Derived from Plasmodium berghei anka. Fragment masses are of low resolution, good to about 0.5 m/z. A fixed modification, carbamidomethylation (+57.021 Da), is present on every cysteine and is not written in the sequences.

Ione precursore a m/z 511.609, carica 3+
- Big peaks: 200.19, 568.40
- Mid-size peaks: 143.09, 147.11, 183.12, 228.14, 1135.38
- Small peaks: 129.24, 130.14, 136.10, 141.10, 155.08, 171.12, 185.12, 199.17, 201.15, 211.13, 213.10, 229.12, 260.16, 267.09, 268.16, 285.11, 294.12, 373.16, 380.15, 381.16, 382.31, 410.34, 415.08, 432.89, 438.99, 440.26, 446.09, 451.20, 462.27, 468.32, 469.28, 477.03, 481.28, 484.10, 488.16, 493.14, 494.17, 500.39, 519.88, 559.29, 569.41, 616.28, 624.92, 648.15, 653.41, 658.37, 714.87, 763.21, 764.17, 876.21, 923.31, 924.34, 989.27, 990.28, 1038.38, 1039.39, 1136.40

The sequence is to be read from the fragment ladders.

The neutral mass is 1531.805 Da for the 3+ precursor at m/z 511.609.

y series read C-terminus first; origin at water plus a proton (19.018):
y1 147.11: +128.09 = K/Q
y2 260.16: +113.05 = L/I
y3 373.16: +113.00 = L/I
y4 488.16: +115.00 = D
y5 616.28: +128.12 = K/Q
y6 763.21: +146.93 = F
y7 923.31: +160.10 = C(+57.02)
y8 1038.38: +115.07 = D
y9 1135.38: +97.00 = P
MH+ exceeds the last y ion by 397.43, corresponding to an unassigned stretch

From a start of one proton (1.007), the b ions read from the N-terminal end:
b2 228.14: +227.13 = possibly A + R, or K/Q + V, or L/I + N (order not shown)
b3 285.11: +56.97 = G

Given the precursor mass, the b ion at 285.11 and the y ion at 1135.38 break bonds that are 113.33 apart: L/I

Partial sequence: (227.13 Da)GLPDCF(K/Q)DLL(K/Q). Read L as L or I.

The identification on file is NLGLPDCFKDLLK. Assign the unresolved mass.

- NL: calculated 227.127, observed 227.13
Calculated mass 1531.807 Da; observed 1531.805 Da.

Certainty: 0.99
Annotation: 147.11 (y1); 260.16 (y2); 373.16 (y3); 488.16 (y4); 616.28 (y5); 763.21 (y6); 382.31 (y6++); 923.31 (y7); 462.27 (y7++); 1038.38 (y8); 519.88 (y8++); 1135.38 (y9); 568.40 (y9++); 624.92 (y10++); 653.41 (y11++); 228.14 (b2); 285.11 (b3); 143.09 (b3++); 267.09 (b3-H2O); 380.15 (b4-H2O); 381.16 (b4-NH3); 200.19 (a2); 764.17 (y6 isotope); 924.34 (y7 isotope); 1039.39 (y8 isotope); 1136.40 (y9 isotope)